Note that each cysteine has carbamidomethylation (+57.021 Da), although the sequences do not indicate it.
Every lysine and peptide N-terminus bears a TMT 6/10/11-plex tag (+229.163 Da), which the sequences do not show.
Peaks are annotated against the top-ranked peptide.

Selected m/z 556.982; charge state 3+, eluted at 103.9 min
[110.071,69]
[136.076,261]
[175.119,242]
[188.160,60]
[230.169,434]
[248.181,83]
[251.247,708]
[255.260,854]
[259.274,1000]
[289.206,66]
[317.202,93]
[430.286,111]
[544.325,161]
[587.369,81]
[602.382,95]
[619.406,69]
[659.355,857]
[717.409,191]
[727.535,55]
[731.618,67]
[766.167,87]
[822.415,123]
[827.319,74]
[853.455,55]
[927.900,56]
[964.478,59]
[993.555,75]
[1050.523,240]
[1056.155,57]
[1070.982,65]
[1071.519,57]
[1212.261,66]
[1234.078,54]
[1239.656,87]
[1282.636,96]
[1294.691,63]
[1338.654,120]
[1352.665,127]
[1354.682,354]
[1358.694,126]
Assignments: 175.119 [y1 +R]; 619.406 [y3 +SK]; 1239.656 [y8]; 317.202 [b1 +S]; 430.286 [b2 +L]; 544.325 [b3 +N]; 659.355 [b4 +D]; 822.415 [b5 +Y]; 1050.523 [b7 +LD]; 602.382 [y3-NH3]; 717.409 [y4-NH3]; 993.555 [y6-NH3]; 289.206 [a1]; 136.076 [imm Y]; 230.169 [tag ion]
Peptide: SLNDYLDSKR (confident)
Modified residues: only the fixed ones
Molecular formula: C67[13C]8H123N17[15N]2O23
Theoretical neutral mass: 1667.9248 Da
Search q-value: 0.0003

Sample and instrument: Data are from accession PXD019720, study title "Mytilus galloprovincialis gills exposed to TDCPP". Sample species: Mytilus galloprovincialis. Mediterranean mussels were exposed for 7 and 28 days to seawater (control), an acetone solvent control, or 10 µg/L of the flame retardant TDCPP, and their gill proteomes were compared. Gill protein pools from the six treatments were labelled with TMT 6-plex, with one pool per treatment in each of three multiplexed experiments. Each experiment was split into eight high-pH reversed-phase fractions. Sample conditions: run type: fraction series; material: gills; mixed conditions: control, solvent control (acetone) and TDCPP 10 µg/L at 7 and 28 days; extract: high pH reversed-phase peptide fraction; fraction: fraction 6. The enzyme used for digestion was trypsin. MS instrument: LTQ Orbitrap Elite.